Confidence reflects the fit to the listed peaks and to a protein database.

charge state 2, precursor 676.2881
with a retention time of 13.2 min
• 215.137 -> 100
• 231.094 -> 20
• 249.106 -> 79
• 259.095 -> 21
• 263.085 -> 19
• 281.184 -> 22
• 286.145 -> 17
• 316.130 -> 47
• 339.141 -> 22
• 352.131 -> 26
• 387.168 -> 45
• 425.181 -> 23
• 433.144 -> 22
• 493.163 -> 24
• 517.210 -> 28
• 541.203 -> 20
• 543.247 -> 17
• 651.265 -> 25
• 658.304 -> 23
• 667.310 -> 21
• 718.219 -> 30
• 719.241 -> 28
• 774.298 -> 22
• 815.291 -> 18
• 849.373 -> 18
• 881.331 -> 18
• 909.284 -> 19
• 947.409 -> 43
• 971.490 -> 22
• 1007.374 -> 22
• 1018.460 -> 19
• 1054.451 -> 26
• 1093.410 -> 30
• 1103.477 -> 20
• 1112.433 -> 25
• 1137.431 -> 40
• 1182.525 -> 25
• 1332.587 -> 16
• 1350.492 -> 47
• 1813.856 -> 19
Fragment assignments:
m/z 249.106: y2 +TE
m/z 316.130: b2 +WE
m/z 387.168: b3 +A
m/z 658.304: b6 +VDG
m/z 1103.477: b10
m/z 231.094: y2-H2O
m/z 947.409: y9-H2O
m/z 1018.460: y10-H2O
m/z 286.145: internal AVD
Candidates:
* WEAVDGSQTETE (confidence 90%)
Error: +3.0 ppm
Matched intensity: 28%
Cleavages seen: 4 of 11
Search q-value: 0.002
Protein's organism: Homo sapiens
Observed mass: 1350.562 Da

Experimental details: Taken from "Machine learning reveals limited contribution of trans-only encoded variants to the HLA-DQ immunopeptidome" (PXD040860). The sample originates from Homo sapiens. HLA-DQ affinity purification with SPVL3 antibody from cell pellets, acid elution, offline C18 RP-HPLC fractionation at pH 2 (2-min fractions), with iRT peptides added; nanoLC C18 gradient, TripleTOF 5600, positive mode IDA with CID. Sample conditions: run type: fraction series; strain: IHW09031; material: HLA-homozygous B lymphoblastoid cells; medium: RPMI with 15% fetal bovine serum and sodium pyruvate; extract: HLA-DQ-bound peptides (SPVL3 antibody affinity eluate); fraction: RP-HPLC fraction 17. Protease: none. The instrument was TripleTOF 5600.